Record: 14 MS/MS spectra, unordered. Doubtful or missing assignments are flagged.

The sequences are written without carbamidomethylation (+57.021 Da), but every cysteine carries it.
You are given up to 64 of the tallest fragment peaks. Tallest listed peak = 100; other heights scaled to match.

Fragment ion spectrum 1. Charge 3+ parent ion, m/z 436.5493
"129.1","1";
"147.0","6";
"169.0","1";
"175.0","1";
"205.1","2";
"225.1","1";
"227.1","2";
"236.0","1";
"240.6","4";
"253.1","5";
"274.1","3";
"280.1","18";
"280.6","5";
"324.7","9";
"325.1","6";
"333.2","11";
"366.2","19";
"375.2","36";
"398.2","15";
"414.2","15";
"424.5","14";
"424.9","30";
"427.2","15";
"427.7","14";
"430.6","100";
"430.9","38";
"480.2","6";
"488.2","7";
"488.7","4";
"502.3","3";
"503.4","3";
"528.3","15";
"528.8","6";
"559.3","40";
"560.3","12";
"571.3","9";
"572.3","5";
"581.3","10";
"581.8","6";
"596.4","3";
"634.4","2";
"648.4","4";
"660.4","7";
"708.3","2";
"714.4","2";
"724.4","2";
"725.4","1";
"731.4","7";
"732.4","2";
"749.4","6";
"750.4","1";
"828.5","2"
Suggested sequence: DHRAPATPEGEK 99%
Peak identities:
147.0: y1
333.2: y3
559.3: y5
660.4: y6
528.3: y10++
398.2: y11+++
253.1: b2
480.2: b4
648.4: b6
324.7: b6++
749.4: b7
375.2: b7++
488.2: b9++
581.3: b11++
280.1: y5++ or b5-H2O++
366.2: y7++ or b7-H2O++
430.6: precursor-H2O+++
750.4: b7 isotope

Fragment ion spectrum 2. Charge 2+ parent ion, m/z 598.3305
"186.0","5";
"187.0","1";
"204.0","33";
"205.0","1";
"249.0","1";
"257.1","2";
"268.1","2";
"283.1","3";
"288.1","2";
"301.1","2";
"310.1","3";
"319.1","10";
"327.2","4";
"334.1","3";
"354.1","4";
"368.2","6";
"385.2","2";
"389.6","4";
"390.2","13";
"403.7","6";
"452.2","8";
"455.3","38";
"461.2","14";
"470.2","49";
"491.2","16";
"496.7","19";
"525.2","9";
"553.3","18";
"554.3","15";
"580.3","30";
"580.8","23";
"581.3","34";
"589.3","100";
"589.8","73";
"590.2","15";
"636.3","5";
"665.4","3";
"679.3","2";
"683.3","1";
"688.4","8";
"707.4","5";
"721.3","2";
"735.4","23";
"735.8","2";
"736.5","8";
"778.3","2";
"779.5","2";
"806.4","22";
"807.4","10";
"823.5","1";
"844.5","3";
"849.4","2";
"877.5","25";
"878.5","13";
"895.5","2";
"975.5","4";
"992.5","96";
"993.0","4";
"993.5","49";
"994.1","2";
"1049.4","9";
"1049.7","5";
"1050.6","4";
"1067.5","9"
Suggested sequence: LTHRGAVAADGK 99%
Peak identities:
204.0: y2
319.1: y3
390.2: y4
461.2: y5
688.4: y8
844.5: y9
636.3: b6
735.4: b7
368.2: b7++
806.4: b8
403.7: b8++
877.5: b9
992.5: b10
496.7: b10++
1049.4: b11
525.2: b11++
186.0: y2-H2O
301.1: y3-H2O
334.1: b3-H2O
491.2: b4-NH3
975.5: b10-NH3
707.4: a7
778.3: a8
849.4: a9
589.3: precursor-H2O++
807.4: b8 isotope
878.5: b9 isotope

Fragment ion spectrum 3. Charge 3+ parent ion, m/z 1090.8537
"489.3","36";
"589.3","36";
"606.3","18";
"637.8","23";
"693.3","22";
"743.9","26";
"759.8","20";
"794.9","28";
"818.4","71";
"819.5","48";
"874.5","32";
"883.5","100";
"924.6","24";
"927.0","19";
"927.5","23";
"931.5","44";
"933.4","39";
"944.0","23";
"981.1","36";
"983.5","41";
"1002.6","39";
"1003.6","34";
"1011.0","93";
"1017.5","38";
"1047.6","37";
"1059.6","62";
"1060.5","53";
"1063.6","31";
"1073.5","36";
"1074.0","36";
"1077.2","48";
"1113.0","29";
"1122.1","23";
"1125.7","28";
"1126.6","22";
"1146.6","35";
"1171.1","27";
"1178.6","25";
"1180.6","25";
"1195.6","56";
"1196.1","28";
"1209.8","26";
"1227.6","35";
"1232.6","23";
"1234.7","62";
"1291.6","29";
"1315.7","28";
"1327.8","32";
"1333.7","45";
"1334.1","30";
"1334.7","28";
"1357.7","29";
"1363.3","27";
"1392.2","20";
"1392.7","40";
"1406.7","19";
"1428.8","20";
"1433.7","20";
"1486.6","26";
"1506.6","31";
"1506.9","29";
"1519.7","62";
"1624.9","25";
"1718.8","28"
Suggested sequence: QDQYAPMSVAEQAVSLFTASSGALDDVEVNK 90%
Peak identities:
489.3: y4
818.4: y7
931.5: y8
1002.6: y9
1059.6: y10
1146.6: y11
927.0: y18++
606.3: b5
1718.8: b16
933.4: b17++
589.3: b5-NH3
1073.5: b10-H2O
924.6: b17-H2O++
819.5: y7 isotope
1060.5: y10 isotope

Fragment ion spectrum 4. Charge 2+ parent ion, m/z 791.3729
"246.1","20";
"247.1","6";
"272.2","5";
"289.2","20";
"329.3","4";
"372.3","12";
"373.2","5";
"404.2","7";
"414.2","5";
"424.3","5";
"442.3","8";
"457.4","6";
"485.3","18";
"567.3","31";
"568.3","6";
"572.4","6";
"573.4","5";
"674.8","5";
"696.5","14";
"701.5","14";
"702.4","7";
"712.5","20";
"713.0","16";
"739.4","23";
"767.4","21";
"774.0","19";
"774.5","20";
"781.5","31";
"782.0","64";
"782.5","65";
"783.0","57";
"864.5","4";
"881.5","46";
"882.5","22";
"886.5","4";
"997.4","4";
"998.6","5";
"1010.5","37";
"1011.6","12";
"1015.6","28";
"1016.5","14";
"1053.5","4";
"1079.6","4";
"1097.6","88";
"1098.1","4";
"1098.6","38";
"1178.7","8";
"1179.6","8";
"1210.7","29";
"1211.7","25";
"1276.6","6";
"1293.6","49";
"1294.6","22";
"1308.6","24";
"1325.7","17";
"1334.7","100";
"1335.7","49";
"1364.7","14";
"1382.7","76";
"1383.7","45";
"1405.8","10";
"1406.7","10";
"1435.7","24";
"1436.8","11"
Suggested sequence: AKGDLSENAEYDAAK 99%
Peak identities:
289.2: y3
404.2: y4
567.3: y5
696.5: y6
767.4: y7
881.5: y8
1010.5: y9
1097.6: y10
1210.7: y11
1325.7: y12
1382.7: y13
372.3: b4
485.3: b5
572.4: b6
701.5: b7
886.5: b9
1015.6: b10
1178.7: b11
1293.6: b12
1364.7: b13
1435.7: b14
272.2: y3-NH3
864.5: y8-NH3
1079.6: y10-H2O
1308.6: y12-NH3
997.4: b10-H2O
998.6: b10-NH3
1276.6: b12-NH3
457.4: a5
782.5: precursor-H2O++
568.3: y5 isotope
702.4: b7 isotope
882.5: y8 isotope
1011.6: y9 isotope
1016.5: b10 isotope
1211.7: y11 isotope
1294.6: b12 isotope
1383.7: y13 isotope
1436.8: b14 isotope

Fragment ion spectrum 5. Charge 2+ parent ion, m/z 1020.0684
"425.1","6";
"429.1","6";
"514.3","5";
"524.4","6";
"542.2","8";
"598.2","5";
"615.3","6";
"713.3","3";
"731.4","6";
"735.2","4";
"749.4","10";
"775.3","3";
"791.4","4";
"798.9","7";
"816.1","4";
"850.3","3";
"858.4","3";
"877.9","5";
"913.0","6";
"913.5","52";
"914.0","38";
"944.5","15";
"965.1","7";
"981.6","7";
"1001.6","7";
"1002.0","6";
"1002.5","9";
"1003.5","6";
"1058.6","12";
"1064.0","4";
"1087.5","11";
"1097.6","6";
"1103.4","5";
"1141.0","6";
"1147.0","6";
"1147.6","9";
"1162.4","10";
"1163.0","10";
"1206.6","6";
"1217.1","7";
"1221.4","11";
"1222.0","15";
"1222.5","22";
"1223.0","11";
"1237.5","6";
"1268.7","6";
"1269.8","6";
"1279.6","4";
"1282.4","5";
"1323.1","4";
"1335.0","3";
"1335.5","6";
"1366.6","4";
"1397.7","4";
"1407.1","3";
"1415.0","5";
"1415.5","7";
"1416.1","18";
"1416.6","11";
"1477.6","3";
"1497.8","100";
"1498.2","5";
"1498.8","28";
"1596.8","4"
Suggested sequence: IETVVPDNLVDIATDALIK 60%; none of these 40%
Peak identities:
731.4: y7
1058.6: y10
1497.8: y14
749.4: y14++
1596.8: y15
542.2: b5
981.6: b9
713.3: y7-H2O
1268.7: y12-NH3
425.1: b4-H2O
524.4: b5-H2O
850.3: b8-H2O
514.3: a5

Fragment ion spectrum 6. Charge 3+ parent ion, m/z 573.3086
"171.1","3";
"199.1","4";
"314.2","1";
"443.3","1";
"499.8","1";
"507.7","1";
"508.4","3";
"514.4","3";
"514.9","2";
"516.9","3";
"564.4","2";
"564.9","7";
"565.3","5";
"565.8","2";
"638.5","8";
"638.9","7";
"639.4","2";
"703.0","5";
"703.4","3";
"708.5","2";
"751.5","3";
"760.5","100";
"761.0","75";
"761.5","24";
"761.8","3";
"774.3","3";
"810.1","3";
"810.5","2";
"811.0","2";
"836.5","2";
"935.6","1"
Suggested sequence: VVDEFTGALPESAVRK 90%
Peak identities:
514.4: y10++
564.9: y11++
638.5: y12++
703.0: y13++
760.5: y14++
810.1: y15++
199.1: b2
314.2: b3
443.3: b4
751.5: y14-H2O++
171.1: a2

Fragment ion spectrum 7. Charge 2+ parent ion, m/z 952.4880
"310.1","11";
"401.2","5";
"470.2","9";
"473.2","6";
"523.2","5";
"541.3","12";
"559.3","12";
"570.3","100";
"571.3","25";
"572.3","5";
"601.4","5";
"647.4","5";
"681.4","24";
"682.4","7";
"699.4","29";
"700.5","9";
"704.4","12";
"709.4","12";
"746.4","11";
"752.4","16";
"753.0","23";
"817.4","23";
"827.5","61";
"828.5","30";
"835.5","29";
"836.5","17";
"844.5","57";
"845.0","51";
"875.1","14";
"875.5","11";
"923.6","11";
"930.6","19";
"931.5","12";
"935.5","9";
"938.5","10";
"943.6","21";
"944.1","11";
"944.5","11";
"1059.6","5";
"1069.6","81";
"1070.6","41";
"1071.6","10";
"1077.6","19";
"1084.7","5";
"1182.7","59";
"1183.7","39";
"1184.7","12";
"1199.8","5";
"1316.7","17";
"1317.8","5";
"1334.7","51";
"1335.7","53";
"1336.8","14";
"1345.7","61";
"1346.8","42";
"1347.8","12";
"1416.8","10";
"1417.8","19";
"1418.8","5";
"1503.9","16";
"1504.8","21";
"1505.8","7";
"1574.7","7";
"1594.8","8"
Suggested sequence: TDLASAYLIEKEPYYK 99%
Peak identities:
310.1: y2
473.2: y3
570.3: y4
699.4: y5
827.5: y6
1069.6: y8
1182.7: y9
1345.7: y10
1416.8: y11
1503.9: y12
752.4: y12++
1574.7: y13
844.5: y14++
401.2: b4
559.3: b6
835.5: b8
1077.6: b10
1334.7: b12
1594.8: b14
681.4: y5-H2O
938.5: y7-H2O
470.2: b5-H2O
541.3: b6-H2O
704.4: b7-H2O
817.4: b8-H2O
930.6: b9-H2O
1059.6: b10-H2O
1316.7: b12-H2O
943.6: precursor-H2O++
571.3: y4 isotope
700.5: y5 isotope
828.5: y6 isotope
836.5: b8 isotope
931.5: b9-H2O isotope
1070.6: y8 isotope
1183.7: y9 isotope
1335.7: b12 isotope
1346.8: y10 isotope

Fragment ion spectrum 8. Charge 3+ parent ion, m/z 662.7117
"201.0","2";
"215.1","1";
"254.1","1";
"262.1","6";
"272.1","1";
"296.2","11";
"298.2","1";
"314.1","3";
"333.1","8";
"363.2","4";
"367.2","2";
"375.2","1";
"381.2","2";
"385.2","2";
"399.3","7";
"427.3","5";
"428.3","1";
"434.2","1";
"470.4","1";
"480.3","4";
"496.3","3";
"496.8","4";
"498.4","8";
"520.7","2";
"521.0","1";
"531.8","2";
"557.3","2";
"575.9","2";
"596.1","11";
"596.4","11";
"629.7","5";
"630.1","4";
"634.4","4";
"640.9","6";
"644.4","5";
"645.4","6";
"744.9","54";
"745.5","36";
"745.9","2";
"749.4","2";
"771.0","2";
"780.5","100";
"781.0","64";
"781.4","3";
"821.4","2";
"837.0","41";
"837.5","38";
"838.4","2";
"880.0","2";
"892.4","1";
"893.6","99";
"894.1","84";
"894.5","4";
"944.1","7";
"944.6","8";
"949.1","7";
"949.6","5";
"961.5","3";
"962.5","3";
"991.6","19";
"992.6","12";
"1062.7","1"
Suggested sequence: VTLIAPIAMEEGLRFAVR 90%
Peak identities:
744.9: y13++
780.5: y14++
837.0: y15++
893.6: y16++
596.4: y16+++
944.1: y17++
201.0: b2
314.1: b3
427.3: b4
498.4: b5
296.2: b3-H2O
480.3: b5-H2O
399.3: a4
428.3: b4 isotope

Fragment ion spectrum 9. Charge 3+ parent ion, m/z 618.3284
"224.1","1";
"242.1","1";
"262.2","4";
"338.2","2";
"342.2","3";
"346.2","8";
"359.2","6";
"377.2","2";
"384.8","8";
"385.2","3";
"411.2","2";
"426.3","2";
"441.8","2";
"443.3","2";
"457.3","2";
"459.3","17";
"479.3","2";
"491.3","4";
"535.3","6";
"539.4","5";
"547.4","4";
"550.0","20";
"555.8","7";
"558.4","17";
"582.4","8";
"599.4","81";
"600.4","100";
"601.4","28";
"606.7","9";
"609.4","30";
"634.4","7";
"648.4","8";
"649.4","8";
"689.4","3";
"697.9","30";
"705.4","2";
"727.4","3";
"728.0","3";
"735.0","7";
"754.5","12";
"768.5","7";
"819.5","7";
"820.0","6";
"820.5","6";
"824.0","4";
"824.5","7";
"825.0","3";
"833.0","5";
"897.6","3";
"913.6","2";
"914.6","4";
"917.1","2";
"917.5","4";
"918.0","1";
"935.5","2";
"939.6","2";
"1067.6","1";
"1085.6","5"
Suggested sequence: TSPVGNNLMGNPLVIGNR 99%
Peak identities:
346.2: y3
459.3: y4
558.4: y5
768.5: y7
384.8: y7++
441.8: y8++
939.6: y9
649.4: y12++
735.0: y14++
833.0: y16++
385.2: b4
914.6: b9
1085.6: b11
648.4: b13++
697.9: b14++
754.5: b15++
539.4: b6-NH3

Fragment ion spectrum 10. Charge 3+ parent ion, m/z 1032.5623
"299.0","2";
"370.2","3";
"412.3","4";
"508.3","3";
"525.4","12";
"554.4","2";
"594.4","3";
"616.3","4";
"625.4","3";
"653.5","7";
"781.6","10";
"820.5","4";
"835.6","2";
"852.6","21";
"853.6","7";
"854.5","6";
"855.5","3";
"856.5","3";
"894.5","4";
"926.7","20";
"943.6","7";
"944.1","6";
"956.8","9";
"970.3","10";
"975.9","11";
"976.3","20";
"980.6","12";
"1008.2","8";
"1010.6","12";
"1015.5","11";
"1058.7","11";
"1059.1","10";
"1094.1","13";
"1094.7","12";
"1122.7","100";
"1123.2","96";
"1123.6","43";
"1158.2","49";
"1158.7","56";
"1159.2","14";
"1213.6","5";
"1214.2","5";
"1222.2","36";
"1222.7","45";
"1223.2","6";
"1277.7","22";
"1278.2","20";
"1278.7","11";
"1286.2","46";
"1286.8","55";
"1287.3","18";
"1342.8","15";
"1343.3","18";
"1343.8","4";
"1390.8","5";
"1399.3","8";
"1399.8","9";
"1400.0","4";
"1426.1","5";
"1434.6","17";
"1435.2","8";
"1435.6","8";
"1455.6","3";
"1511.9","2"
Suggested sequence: AVQLLQQAGATEVFTVDVLADPQIRDGIK 90%
Peak identities:
926.7: y8
943.6: y17++
1008.2: y18++
1058.7: y19++
1094.1: y20++
1122.7: y21++
1158.2: y22++
1222.2: y23++
1286.2: y24++
1342.8: y25++
1399.3: y26++
976.3: y27+++
412.3: b4
525.4: b5
653.5: b6
781.6: b7
852.6: b8
980.6: b10
508.3: b5-NH3
835.6: b8-NH3
853.6: b8 isotope

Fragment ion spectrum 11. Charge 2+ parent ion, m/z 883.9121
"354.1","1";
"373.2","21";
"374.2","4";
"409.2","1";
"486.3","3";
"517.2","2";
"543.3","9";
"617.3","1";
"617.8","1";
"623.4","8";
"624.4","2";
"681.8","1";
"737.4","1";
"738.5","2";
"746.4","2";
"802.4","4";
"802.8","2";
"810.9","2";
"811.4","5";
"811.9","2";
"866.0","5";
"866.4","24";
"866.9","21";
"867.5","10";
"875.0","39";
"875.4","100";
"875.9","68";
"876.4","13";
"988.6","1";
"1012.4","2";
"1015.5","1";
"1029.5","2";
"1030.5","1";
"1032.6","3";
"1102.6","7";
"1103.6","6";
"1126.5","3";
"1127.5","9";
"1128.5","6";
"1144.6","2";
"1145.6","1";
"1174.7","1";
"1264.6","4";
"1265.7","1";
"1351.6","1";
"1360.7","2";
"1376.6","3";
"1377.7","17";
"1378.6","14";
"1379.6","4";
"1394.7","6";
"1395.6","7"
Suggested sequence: QFEEMGGHIDHIPEK 99%
Peak identities:
373.2: y3
486.3: y4
623.4: y5
738.5: y6
1102.6: y10
1029.5: b9
1144.6: b10
1394.7: b12
517.2: b4-NH3
1012.4: b9-NH3
1126.5: b10-H2O
1127.5: b10-NH3
1264.6: b11-NH3
1376.6: b12-H2O
1377.7: b12-NH3
875.0: precursor-H2O++
374.2: y3 isotope
624.4: y5 isotope
1030.5: b9 isotope
1103.6: y10 isotope
1128.5: b10-NH3 isotope
1145.6: b10 isotope
1265.7: b11-NH3 isotope
1378.6: b12-NH3 isotope

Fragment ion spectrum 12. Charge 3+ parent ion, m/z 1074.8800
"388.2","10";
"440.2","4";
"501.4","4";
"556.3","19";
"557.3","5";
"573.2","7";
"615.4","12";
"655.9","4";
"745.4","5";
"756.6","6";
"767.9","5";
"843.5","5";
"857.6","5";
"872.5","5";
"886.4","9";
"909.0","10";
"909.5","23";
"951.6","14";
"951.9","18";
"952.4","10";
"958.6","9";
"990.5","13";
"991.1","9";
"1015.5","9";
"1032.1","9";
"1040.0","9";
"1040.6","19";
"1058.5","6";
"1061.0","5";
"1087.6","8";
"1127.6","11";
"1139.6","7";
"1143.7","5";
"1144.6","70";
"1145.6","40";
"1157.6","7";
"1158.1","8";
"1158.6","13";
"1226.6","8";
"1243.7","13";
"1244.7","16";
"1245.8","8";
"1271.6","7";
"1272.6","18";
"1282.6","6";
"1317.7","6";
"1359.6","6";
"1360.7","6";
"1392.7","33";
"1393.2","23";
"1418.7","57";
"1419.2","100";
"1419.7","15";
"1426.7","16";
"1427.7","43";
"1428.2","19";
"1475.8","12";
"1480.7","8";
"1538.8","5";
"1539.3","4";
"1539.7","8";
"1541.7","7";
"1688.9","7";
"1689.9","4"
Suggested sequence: LLNVPFAMADATTLTEAGYVGEDVENIIQK 90%
Peak identities:
388.2: y3
501.4: y4
615.4: y5
843.5: y7
958.6: y8
1087.6: y9
1144.6: y10
1243.7: y11
767.9: y14++
440.2: b4
886.4: b8
1143.7: b11
1244.7: b12
1688.9: b16
909.0: b18++
1040.0: b20++
1418.7: b27++
1538.8: b29++
1127.6: y10-NH3
1541.7: b15-H2O
1317.7: a13
1145.6: y10 isotope
1245.8: b12 isotope
1689.9: b16 isotope

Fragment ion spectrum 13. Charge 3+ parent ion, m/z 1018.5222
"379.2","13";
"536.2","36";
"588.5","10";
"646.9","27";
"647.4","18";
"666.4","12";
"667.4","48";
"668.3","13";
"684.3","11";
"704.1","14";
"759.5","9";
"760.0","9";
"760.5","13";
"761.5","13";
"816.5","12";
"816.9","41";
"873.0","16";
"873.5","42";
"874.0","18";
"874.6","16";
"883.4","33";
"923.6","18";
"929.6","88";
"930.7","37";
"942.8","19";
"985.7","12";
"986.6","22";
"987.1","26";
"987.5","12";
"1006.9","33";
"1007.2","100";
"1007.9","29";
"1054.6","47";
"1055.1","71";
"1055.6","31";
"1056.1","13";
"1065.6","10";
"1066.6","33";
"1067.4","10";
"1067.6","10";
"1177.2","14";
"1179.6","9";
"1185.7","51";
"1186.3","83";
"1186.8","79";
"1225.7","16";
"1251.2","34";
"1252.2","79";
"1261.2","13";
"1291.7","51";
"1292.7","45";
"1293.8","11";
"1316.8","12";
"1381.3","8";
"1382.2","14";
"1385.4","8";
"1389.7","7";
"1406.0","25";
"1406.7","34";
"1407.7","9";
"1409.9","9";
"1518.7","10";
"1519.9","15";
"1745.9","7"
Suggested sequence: QTGHEMPSSKPILEINPQHPMLAQIEK 99%
Peak identities:
588.5: y5
929.6: y8
1066.6: y9
1291.7: y11
1185.7: y21++
1251.2: y22++
923.6: y24+++
684.3: b6
647.4: b12++
1406.7: b13
704.1: b13++
536.2: b5-NH3
666.4: b6-H2O
1065.6: b10-H2O
759.5: b14-H2O++
1745.9: b16-NH3
985.7: b18-H2O++
1518.7: y13 or b14-NH3
1292.7: y11 isotope
1407.7: b13 isotope

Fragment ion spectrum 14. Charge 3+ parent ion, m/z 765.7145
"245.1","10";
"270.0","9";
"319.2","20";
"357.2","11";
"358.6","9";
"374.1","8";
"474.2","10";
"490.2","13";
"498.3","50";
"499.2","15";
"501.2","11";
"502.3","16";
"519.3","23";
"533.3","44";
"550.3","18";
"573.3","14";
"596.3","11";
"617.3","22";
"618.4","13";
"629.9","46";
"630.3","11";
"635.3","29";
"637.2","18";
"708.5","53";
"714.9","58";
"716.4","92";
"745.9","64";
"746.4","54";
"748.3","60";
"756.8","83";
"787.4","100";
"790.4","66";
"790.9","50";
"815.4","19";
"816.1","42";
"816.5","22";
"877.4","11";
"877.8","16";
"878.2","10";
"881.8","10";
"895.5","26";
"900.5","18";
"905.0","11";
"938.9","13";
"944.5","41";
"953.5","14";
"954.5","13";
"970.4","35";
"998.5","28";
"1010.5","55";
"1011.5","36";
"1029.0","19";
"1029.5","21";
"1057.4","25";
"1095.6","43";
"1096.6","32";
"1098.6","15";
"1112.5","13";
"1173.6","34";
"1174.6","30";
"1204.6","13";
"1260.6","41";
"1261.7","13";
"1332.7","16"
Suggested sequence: SLSTVENQYAQSSLAPEAMLR 90%
Peak identities:
490.2: y4
716.4: y6
787.4: y7
900.5: y8
637.2: y12++
617.3: b6
790.4: b15++
938.9: b18++
745.9: b14-H2O++
270.0: b3-H2O or y2-H2O

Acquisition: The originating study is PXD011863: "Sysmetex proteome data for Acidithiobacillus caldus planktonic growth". The material is from Acidithiobacillus caldus. Digestion enzyme: trypsin. Data acquired on LTQ Orbitrap Elite. Fragment masses are of low resolution, good to about 0.5 m/z.